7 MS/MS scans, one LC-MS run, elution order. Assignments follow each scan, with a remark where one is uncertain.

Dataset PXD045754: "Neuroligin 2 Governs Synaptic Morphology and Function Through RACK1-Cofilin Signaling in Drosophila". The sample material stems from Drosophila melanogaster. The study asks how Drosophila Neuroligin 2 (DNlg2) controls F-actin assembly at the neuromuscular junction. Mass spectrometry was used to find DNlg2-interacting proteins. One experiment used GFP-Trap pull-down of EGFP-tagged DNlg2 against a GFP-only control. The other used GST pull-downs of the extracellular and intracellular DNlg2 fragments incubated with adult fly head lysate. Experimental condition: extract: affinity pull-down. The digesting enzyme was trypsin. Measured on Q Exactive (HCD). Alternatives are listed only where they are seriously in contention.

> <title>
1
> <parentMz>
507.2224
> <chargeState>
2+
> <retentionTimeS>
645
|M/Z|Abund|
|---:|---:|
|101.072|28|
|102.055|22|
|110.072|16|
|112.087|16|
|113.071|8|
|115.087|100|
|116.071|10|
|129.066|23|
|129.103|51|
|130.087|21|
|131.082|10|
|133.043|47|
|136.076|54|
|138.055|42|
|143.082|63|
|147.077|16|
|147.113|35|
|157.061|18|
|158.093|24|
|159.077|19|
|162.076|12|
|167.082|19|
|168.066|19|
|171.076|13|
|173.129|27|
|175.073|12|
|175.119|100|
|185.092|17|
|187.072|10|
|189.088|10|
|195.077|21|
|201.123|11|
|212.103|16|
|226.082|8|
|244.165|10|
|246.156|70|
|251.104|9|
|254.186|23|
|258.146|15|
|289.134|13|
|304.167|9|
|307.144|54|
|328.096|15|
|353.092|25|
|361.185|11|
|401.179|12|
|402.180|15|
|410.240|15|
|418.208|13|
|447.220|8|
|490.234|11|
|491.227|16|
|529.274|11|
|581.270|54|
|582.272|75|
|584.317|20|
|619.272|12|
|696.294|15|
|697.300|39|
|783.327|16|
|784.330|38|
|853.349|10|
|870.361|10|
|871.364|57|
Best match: AASSDYNER at M+1
Match probability: 99%
Close rivals: nothing close
Monoisotopic mass: 1011.4258 Da
Cleavages seen: 7 of 8
Order not shown by the fragments: none
Ion assignments: immonium E at 102.055; immonium R-NH3 at 112.087; a2 at 115.087; immonium Y at 136.076; b2 at 143.082; y1-NH3 at 158.093; y1 at 175.119; b3-H2O at 212.103; y2 at 304.167; y3-NH3 at 401.179; y3 at 418.208; y4 at 581.270; y4 iso1 at 582.272; y5 at 696.294; y5 iso1 at 697.300; y6 at 783.327; y6 iso1 at 784.330; y7 at 870.361; y7 iso1 at 871.364

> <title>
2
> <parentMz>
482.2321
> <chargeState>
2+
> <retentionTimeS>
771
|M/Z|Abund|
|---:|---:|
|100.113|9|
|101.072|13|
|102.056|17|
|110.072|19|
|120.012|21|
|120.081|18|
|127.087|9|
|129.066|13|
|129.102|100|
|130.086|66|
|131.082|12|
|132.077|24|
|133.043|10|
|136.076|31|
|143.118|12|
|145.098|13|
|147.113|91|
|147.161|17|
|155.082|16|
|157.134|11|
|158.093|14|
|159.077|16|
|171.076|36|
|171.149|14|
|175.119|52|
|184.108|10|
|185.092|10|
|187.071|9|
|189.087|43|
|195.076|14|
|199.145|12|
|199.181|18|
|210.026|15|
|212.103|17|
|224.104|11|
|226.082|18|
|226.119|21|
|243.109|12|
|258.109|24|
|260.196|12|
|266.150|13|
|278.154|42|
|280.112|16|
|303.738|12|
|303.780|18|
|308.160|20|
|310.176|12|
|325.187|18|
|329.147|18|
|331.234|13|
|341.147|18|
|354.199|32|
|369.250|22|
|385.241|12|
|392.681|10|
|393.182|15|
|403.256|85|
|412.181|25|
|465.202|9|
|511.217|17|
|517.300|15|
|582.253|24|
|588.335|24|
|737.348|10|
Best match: NQQVTN(+0.98)MK
Match probability: 95%
Close rivals: nothing close
Monoisotopic mass: 962.4491 Da
Mass error: +0.5 ppm
Cleavages seen: 4 of 7
Order not shown by the fragments: N1-Q2, Q3-T5
Ion assignments: immonium Q at 101.072; y1-H2O at 129.102; y1-NH3 at 130.086; y1 at 147.113; b2-NH3 at 226.082; b2 at 243.109; y2 at 278.154; y3 at 393.182

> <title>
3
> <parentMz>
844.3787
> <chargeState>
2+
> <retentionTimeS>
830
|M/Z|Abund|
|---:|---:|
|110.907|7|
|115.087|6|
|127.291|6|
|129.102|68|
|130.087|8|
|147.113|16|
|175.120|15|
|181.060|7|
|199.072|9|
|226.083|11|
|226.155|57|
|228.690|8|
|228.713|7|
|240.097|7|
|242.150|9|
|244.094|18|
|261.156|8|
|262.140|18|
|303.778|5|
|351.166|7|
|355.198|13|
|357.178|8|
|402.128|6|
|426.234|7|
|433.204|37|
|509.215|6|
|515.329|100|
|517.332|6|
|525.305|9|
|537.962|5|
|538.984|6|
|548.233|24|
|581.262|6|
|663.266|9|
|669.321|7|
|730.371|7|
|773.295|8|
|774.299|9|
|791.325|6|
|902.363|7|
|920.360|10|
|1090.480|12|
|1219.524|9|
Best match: ENPKEAVEQDN(+0.98)GNDK
Match probability: 98%
Close rivals: nothing close
Monoisotopic mass: 1686.7333 Da
Mass error: +5.7 ppm
Cleavages seen: 11 of 14
Order not shown by the fragments: E1-N2, P3-K4, G12-N13
Ion assignments: y1-H2O at 129.102; y1-NH3 at 130.087; y1 at 147.113; b2-H2O at 226.083; b2 at 244.094; y2 at 262.140; internal PKE at 355.198; internal VEQ at 357.178; internal DN(+0.98)GN at 402.128; internal PKEA at 426.234; y4 at 433.204; internal PKEAV at 525.305; y5 at 548.233; b5-NH3 at 581.262; y6 at 663.266; b6 at 669.321; y7-H2O at 773.295; y7-NH3 at 774.299; y7 at 791.325; y8-H2O at 902.363; y8 at 920.360; y10 at 1090.480; y11 at 1219.524

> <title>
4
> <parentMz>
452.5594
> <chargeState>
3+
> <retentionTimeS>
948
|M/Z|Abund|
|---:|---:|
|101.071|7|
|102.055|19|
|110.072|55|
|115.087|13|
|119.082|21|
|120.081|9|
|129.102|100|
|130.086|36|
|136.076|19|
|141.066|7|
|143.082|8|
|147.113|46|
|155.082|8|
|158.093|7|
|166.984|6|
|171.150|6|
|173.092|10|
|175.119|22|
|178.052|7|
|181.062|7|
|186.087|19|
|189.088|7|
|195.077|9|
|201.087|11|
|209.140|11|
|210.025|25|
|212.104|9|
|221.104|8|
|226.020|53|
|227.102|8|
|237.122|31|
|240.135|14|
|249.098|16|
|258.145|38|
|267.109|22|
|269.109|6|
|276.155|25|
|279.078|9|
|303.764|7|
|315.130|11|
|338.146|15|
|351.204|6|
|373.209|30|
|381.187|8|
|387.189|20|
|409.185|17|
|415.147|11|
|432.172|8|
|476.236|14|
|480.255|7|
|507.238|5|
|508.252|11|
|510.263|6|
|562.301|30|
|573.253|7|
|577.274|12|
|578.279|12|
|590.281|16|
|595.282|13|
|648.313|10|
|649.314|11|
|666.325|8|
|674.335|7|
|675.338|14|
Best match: AAEHVSAVNAEEK at M+1
Match probability: 99%
Close rivals: nothing close
Monoisotopic mass: 1353.6525 Da
Cleavages seen: 9 of 12
Order not shown by the fragments: E3-H4, A10-E11
Ion assignments: immonium E at 102.055; immonium H at 110.072; a2 at 115.087; y1-H2O at 129.102; y1-NH3 at 130.086; b2 at 143.082; y1 at 147.113; y2-H2O at 258.145; y2 at 276.155; internal NAE at 315.130; internal AEH at 338.146; a4 at 381.187; y3-H2O at 387.189; b4 at 409.185; y4 at 476.236; a5 at 480.255; b5 at 508.252; y5-NH3 at 573.253; b6-H2O at 577.274; b6-H2O iso1 at 578.279; y5 at 590.281; b6 at 595.282; b7-H2O at 648.313; b7-H2O iso1 at 649.314; b7 at 666.325

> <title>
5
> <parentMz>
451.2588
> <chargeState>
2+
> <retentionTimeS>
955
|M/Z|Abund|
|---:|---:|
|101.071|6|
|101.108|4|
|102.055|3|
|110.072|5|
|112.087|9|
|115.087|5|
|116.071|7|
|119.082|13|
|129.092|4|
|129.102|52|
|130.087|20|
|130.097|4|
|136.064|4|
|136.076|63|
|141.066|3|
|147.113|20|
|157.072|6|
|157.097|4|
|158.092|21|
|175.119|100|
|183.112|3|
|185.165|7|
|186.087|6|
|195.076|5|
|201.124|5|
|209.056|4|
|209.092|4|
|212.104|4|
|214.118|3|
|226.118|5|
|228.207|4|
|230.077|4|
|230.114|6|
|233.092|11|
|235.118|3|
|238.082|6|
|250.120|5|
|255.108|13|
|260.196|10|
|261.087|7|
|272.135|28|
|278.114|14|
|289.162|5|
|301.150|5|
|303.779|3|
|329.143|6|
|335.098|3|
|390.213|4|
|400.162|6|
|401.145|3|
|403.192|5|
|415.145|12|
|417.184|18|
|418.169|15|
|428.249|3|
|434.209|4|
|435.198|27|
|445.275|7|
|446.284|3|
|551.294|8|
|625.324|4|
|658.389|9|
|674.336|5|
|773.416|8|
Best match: KN(+0.98)GGVGQLK
Match probability: 90%
Close rivals: nothing close
Monoisotopic mass: 900.5029 Da
Mass error: +0.2 ppm
Cleavages seen: 6 of 8
Order not shown by the fragments: G4-V5, G6-Q7
Ion assignments: immonium Q at 101.071; a1 at 101.108; y1-H2O at 129.102; y1-NH3 at 130.087; y1 at 147.113; b2-H2O at 226.118; y2 at 260.196; b3 at 301.150; y4-NH3 at 428.249; y4 at 445.275; y7 at 658.389; y8 at 773.416

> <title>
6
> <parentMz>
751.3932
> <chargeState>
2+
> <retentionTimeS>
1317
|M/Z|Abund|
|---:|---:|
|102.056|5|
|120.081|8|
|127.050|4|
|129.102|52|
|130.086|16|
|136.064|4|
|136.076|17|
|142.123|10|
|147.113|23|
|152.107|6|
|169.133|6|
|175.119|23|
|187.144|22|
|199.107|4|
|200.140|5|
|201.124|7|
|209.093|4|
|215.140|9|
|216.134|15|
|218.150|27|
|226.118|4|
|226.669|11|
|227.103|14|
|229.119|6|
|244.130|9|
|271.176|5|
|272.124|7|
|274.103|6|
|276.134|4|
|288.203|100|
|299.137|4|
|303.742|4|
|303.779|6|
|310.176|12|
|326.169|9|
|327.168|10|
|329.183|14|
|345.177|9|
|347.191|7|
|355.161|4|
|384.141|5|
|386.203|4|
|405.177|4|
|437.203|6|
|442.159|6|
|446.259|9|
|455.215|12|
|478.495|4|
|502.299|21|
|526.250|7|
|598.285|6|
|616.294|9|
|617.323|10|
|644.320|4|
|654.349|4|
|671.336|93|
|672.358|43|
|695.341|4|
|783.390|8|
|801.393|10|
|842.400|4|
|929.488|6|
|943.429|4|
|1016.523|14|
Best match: LTN(+0.98)GVSKEPEVEAK
Match probability: 85%
Close rivals: other [15%]
Monoisotopic mass: 1500.7672 Da
Mass error: +3.1 ppm
Cleavages seen: 9 of 13
Order not shown by the fragments: L1-T2, N3-V5, P9-E10
Ion assignments: immonium E at 102.056; y1-H2O at 129.102; y1-NH3 at 130.086; y1 at 147.113; a2 at 187.144; y2-H2O at 200.140; y2-NH3 at 201.124; b2 at 215.140; y2 at 218.150; internal GVS-H2O at 226.118; internal GVS at 244.130; internal N(+0.98)GV at 272.124; internal TN(+0.98)G at 274.103; internal PEV at 326.169; internal SKE-H2O at 327.168; y3-H2O at 329.183; internal SKE at 345.177; y3 at 347.191; y4 at 446.259; internal EPEV at 455.215; internal PEVEA at 526.250; y12++ at 644.320; y6-H2O at 654.349; y6 at 672.358; y7-H2O at 783.390; y7 at 801.393; y8 at 929.488; y9 at 1016.523

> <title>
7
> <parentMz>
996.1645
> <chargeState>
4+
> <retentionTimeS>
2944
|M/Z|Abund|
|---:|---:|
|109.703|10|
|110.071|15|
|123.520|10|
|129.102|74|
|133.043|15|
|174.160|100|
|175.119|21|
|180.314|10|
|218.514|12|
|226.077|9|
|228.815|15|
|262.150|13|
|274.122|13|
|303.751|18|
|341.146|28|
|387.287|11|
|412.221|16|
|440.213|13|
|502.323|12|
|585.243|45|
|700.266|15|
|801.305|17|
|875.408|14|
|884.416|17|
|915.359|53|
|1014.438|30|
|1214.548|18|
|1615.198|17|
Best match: LC(+57.02)NSQTDEDC(+57.02)AVAPENVETNTQC(+57.02)ESLVNTDC(+57.02)YSR at M+2
Match probability: 75%
Close rivals: other [25%]
Ion assignments: immonium C(cam) at 133.043; y1 at 175.119; y2 at 262.150; b2 at 274.122; internal PEN at 341.146; internal PENV at 440.213; y4 at 585.243; y5 at 700.266; y6 at 801.305; y7 at 915.359; y8 at 1014.438; y10 at 1214.548